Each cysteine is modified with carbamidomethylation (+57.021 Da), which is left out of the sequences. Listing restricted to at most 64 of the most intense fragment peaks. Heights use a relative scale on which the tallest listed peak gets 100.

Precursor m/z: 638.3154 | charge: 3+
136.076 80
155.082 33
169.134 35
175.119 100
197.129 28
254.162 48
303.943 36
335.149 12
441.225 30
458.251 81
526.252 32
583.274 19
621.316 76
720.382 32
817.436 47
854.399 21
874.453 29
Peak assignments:
y1 175.119
y3 458.251
y4 621.316
y5 720.382
y6 817.436
y7 874.453
b2 254.162
b8 854.399
y3-NH3 441.225
internal PG 155.082
internal PV-CO 169.134
internal PV 197.129
imm Y 136.076
Top candidate: PRPGESTEANGPVYPWR 99%
Chemical formula: C85H125N25O26
Calculated monoisotopic mass: 1911.9228 Da
Mass error: +0.8 ppm
Species: Equus caballus
Measured neutral mass: 1911.924 Da

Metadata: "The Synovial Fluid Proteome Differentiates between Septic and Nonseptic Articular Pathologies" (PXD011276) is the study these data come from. This one is from Equus caballus. The sample: material: synovial fluid; health: osteochondrosis; extract: ProteoMiner low-abundance protein enrichment, on-bead tryptic digest. The enzyme used for digestion was trypsin. Mass spectrometer: Q Exactive.